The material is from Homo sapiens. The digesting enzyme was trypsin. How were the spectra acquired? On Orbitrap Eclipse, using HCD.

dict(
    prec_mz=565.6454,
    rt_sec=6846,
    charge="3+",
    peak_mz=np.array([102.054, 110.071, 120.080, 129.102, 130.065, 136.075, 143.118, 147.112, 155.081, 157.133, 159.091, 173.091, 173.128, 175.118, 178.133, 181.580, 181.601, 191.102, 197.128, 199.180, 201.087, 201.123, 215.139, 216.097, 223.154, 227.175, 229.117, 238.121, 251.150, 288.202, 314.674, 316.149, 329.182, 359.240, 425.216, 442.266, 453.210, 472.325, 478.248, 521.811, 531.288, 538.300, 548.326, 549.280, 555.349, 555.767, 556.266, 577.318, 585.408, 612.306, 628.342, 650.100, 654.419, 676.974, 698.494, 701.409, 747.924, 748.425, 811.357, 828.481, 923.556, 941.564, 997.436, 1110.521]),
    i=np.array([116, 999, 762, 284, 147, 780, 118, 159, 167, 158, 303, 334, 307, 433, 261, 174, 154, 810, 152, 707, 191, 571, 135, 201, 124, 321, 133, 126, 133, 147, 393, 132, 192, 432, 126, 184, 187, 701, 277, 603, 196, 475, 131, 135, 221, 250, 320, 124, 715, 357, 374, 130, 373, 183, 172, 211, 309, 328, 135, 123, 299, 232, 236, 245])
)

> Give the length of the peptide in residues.
Residues: 15.

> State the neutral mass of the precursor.
That works out to 1693.914 Da: (m/z − 1.00728) × 3.

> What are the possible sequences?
{"AESIDHSAWLLIALR": "99%"}

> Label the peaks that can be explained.
175.118	y1
288.202	y2
359.240	y3
472.325	y4
585.408	y5
698.494	y6
747.924	y13++
201.087	b2
811.357	b8
997.436	b9
1110.521	b10
555.767	b10++
612.306	b11++
173.091	a2
316.149	internal-SID
453.210	internal-SIDH
102.054	imm(E)
110.071	imm(H)
159.091	imm(W)
556.266	b10++ 13C
748.425	y13++ 13C

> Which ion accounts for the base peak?
Ion: imm(H). m/z: 110.071. Corresponds to the immonium ion of histidine.

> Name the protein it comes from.
Vitamin K-dependent protein S (PROS1, P07225), residues 341 to 355.